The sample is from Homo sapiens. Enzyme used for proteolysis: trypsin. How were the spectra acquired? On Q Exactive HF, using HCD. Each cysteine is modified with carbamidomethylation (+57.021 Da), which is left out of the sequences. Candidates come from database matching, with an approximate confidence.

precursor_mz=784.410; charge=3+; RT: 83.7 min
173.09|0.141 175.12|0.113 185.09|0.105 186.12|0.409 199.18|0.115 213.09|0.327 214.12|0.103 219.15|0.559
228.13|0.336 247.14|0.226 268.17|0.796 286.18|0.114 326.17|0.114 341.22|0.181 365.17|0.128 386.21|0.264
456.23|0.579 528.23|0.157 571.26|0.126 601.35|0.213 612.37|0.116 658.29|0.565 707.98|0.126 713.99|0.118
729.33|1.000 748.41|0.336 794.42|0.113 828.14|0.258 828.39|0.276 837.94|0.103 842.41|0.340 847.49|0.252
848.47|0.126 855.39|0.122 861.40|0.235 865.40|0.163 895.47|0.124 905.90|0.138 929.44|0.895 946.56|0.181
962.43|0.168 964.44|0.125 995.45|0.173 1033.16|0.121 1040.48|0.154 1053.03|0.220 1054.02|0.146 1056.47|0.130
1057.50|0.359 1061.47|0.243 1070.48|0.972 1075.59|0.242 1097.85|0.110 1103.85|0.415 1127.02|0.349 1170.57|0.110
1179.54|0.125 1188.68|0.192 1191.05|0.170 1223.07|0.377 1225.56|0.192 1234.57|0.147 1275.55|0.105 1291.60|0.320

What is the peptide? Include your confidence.
#1 FVTGGTNSGQDVLEVVFSKPNR | 99%

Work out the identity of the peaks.
| m/z | ion |
|---|---|
| 175.12 | y1 |
| 386.21 | y3 |
| 601.35 | y5 |
| 748.41 | y6 |
| 847.49 | y7 |
| 946.56 | y8 |
| 1075.59 | y9 |
| 1188.68 | y10 |
| 794.42 | y14(2+) |
| 837.94 | y15(2+) |
| 1053.03 | y20(2+) |
| 247.14 | b2 |
| 219.15 | a2 |

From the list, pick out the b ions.
b2.

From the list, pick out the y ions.
y1, y3, y5, y6, y7, y8, y9, y10, y14, y15 and y20.

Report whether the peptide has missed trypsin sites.
Missed cleavages: none.